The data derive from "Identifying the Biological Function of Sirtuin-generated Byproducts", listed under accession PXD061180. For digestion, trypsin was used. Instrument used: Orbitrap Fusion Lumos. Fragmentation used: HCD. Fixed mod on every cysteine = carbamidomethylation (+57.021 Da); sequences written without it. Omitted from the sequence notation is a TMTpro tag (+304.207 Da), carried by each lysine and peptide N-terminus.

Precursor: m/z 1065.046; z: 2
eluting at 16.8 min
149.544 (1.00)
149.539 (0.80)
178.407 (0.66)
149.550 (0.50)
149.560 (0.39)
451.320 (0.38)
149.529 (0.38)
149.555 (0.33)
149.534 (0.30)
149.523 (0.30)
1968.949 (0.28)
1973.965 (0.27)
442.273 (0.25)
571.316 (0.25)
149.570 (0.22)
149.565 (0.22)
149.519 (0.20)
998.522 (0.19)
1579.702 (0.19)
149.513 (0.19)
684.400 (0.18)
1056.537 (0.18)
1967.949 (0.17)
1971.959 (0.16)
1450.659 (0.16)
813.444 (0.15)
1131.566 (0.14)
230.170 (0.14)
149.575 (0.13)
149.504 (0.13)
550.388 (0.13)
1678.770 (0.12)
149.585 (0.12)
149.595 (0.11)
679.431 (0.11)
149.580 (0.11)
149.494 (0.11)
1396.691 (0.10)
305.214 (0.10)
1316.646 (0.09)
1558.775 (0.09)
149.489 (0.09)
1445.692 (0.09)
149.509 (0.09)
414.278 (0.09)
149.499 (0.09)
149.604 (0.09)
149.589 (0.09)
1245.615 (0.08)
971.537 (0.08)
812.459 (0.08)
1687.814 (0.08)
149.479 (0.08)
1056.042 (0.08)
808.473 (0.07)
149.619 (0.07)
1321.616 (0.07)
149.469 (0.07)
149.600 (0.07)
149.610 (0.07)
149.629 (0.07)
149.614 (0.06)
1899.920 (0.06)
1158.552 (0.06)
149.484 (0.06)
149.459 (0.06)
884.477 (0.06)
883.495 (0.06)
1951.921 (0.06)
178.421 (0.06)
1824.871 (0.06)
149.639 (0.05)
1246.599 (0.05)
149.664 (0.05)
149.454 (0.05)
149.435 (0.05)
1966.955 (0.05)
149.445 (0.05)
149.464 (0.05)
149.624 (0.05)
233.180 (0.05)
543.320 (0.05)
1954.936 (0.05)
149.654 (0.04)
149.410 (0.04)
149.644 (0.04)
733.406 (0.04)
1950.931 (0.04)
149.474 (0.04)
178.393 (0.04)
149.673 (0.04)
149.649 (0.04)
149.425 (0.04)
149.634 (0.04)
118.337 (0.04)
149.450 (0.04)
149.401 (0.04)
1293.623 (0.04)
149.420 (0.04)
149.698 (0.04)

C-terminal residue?
K, that is, lysine.

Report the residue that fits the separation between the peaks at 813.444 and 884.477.
The gap comes to 71.033. The residue that fits is alanine (A), residue mass 71.037.

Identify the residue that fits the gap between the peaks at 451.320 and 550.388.
For a gap of 99.068, the match is valine (V), with residue mass 99.068.

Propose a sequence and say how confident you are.
HELQ[Deamidated]ANCYEEVK
How sure: 0.85
Other contenders: HELQAN[Deamidated]CYEEVK, 0.15

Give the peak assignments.
  451.320 y_1
  550.388 y_2
  679.431 y_3
  808.473 y_4
  971.537 y_5
  1131.566 y_6
  1245.615 y_7
  1316.646 y_8
  1445.692 y_9
  1558.775 y_10
  1687.814 y_11
  442.273 b_1
  571.316 b_2
  684.400 b_3
  813.444 b_4
  884.477 b_5
  998.522 b_6
  1158.552 b_7
  1321.616 b_8
  1450.659 b_9
  1579.702 b_10
  1678.770 b_11
  414.278 a_1
  543.320 a_2
  1293.623 a_8
  1056.042 precursor-H2O^2+
  1056.537 precursor-NH3^2+
  305.214 intact tag

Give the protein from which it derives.
Cofilin-1 (CFL1, P23528), residues 133 to 144.

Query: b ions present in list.
b1, b2, b3, b4, b5, b6, b7, b8, b9, b10 and b11.